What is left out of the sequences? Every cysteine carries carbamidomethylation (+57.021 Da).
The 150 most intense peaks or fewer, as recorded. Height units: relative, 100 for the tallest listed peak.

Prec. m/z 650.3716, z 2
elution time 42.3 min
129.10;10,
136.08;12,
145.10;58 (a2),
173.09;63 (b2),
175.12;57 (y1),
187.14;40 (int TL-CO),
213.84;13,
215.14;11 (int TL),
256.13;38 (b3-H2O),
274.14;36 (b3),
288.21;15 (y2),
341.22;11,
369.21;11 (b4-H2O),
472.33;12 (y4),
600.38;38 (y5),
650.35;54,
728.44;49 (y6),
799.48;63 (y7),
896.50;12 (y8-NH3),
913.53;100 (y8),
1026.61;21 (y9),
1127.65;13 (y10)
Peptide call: TATLNAQQALIR
Assignment confidence: firm, 99%
Mods: none
Error: -1.5 ppm
Bond coverage: 9 of 11
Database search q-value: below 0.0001
Source protein: UvrABC system protein C (uvrC, A0A4Y4B2Y4)
Position in protein: 359-370

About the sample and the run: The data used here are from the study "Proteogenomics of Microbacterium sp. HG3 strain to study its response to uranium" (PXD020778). The material is from Microbacterium sp. Recorded for this sample: strain: HG3. Digested with trypsin. Analysis was carried out on Q Exactive HF.